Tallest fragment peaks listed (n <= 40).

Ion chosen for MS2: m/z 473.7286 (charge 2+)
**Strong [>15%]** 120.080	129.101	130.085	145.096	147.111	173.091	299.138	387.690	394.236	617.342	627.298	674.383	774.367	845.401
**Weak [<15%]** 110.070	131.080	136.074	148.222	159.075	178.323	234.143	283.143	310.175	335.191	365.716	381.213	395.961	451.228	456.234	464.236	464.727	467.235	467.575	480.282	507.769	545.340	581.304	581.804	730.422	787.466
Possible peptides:
  TAFYETSK, probability 0.99
Modifications: none | Formula: C43H63N9O15 | Calculated monoisotopic mass: 945.4444 Da | Precursor error: -1.8 ppm | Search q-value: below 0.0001 | Observed mass: 945.443 Da | Specificity: one end was not made by the enzyme | Order taken from the database: none
Peak labels:
147.111 → y1 +K
234.143 → y2 +S
335.191 → y3 +T
464.236 → y4 +E
627.298 → y5 +Y
774.367 → y6 +F
387.690 → y6 2+
845.401 → y7 +A
173.091 → b2 +TA
129.101 → y1-H2O
130.085 → y1-NH3
145.096 → a2
464.727 → p-H2O 2+
120.080 → imm. F
136.074 → imm. Y

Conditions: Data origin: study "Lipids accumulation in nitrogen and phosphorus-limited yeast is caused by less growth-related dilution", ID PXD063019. Species in the dataset: Yarrowia lipolytica and Rhodotorula toruloides. Sample conditions: strain: IFO0880; material: cells; method: label-free data-dependent acquisition, Orbitrap Fusion Lumos. Protease used: trypsin. The method of fragmentation was HCD.